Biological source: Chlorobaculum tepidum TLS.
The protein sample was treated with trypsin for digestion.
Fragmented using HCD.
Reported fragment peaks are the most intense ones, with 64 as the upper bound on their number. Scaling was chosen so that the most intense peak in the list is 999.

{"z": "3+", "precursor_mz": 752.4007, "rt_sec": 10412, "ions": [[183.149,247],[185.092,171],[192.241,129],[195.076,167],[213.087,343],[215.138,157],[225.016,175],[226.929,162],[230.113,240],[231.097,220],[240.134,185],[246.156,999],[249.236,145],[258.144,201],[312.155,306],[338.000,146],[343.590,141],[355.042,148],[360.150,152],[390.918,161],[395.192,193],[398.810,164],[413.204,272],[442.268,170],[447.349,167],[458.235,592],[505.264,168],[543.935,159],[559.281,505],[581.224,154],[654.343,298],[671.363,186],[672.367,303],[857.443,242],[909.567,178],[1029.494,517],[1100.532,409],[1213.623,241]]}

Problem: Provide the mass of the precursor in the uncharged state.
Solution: 2254.180 Da, calculated as (m/z − 1.00728) × 3.

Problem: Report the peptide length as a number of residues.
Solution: 21 residues in total.

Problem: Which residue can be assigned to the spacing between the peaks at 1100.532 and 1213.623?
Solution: The two peaks differ by 113.091; this matches leucine or isoleucine (L/I), residue mass 113.084.

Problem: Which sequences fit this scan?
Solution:
  ETVTQLLEKLAGDGQLTPDAR, near certain

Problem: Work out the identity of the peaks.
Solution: 246.156 [y2]; 458.235 [y4]; 1029.494 [y10]; 559.281 [b5]; 1100.532 [y11]; 213.087 [b2-H2O]; 312.155 [b3-H2O]; 672.367 [b6]; 654.343 [b6-H2O]; 413.204 [b4-H2O]; 857.443 [y8]; 1213.623 [y12]; 230.113 [int TQ]; 231.097 [b2]; 258.144 [int EK]; 671.363 [y13(2+)]; 240.134 [int EK-H2O]; 442.268 [int VTQL]; 215.138 [int LT]

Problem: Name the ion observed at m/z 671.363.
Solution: The ion y13(2+) gives the peak at m/z 671.363; it corresponds to the last 13 residues (KLAGDGQLTPDAR), charge 2+.

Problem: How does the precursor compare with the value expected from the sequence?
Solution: Expected m/z 752.4008; deviation -0.1 ppm.

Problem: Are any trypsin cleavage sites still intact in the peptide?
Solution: The sequence shows 1: after K9.

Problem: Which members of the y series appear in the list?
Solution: y2, y4, y8, y10, y11, y12 and y13.